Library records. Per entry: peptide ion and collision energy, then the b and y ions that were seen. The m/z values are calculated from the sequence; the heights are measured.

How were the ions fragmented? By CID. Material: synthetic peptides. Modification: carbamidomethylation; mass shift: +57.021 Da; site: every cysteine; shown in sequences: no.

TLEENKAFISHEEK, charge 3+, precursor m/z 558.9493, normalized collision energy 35
```
215.139,9 b2
276.155,4 y2
315.148,2 y5²⁺
344.182,1 b3
371.690,2 y6²⁺
393.703,1 b7²⁺
405.198,1 y3
445.224,2 y7²⁺
467.237,1 b8²⁺
473.224,1 b4
480.743,1 y8²⁺
523.779,1 b9²⁺
542.257,3 y4
544.790,3 y9²⁺
587.267,1 b5
601.812,5 y10²⁺
629.289,13 y5
635.825,2 b11²⁺
666.333,14 y11²⁺
700.346,20 b12²⁺
715.362,1 b6
730.854,100 y12²⁺
742.373,7 y6
764.868,7 b13²⁺
786.399,5 b7
787.396,9 y13²⁺
889.441,4 y7
933.468,4 b8
960.479,2 y8
1046.552,1 b9
1088.573,1 y9
1133.584,1 b10
```

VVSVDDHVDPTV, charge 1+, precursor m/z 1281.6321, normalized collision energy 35
```
615.298,1 b6
667.341,3 y6
752.357,18 b7
782.368,2 y7
851.426,30 b8
897.395,2 y8
966.453,100 b9
996.463,2 y9
1063.505,4 b10
1083.495,8 y10
1164.553,7 b11
1182.564,2 y11
```

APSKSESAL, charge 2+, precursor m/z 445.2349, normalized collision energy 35
```
132.102,3 y1
169.097,9 b2
203.139,5 y2
256.129,1 b3
290.171,2 y3
300.653,1 b6²⁺
317.674,1 y6²⁺
344.169,1 b7²⁺
379.688,14 b8²⁺
384.224,2 b4
409.716,100 y8²⁺
419.214,2 y4
471.256,1 b5
506.246,2 y5
600.299,6 b6
634.341,2 y6
687.331,8 b7
721.373,34 y7
758.368,27 b8
818.425,2 y8
```

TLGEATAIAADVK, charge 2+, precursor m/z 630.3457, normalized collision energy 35
```
215.139,15 b2
246.181,8 y2
272.160,4 b3
344.205,1 y7²⁺
361.208,10 y3
401.203,12 b4
430.248,1 y9²⁺
432.245,16 y4
472.240,8 b5
503.282,31 y5
523.280,5 y11²⁺
573.288,6 b6
579.822,4 y12²⁺
616.366,30 y6
644.325,6 b7
687.404,29 y7
757.409,13 b8
788.451,43 y8
828.446,8 b9
859.488,48 y9
899.483,7 b10
988.531,8 y10
1014.510,8 b11
1045.552,100 y11
1113.579,4 b12
1158.636,1 y12
```